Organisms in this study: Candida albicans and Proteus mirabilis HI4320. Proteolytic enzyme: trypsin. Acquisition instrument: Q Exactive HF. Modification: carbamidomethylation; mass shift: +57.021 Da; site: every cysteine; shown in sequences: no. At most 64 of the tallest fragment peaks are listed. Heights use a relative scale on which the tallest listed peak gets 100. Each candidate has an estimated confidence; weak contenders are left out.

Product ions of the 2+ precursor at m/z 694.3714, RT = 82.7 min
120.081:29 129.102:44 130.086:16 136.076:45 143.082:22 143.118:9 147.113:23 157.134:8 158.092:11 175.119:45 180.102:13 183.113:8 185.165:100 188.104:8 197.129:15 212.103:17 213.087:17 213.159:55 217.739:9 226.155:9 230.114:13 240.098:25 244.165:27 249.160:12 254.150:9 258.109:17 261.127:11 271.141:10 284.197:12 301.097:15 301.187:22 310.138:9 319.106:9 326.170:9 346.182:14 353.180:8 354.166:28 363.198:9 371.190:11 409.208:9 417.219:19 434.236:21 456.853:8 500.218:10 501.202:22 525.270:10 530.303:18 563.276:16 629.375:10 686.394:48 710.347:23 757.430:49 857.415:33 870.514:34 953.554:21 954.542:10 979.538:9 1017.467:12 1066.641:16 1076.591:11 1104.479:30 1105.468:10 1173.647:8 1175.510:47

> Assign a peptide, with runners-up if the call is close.
QELM(ox)LAGVIAGNR - secure, 99%

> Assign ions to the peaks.
y1-NH3 158.092 | y1 175.119 | a2 230.114 | b2-H2O 240.098 | b2 258.109 | y3 346.182 | b3-H2O 353.180 | b3-NH3 354.166 | b3 371.190 | y4 417.219 | b4-H2O 500.218 | b4-NH3 501.202 | y5 530.303 | y6 629.375 | y7 686.394 | y8 757.430 | y9 870.514 | y10-CH4SO 953.554 | y11-CH4SO 1066.641
Another precursor seems to contribute: VIASCFFEASTR, 2+, precursor 694.34. Ions: b2 213.159 | b3 284.197 | y3 363.198 | y4 434.236 | y5 563.276 | y6 710.347 | y7 857.415 | y9 1104.479 | y10 1175.510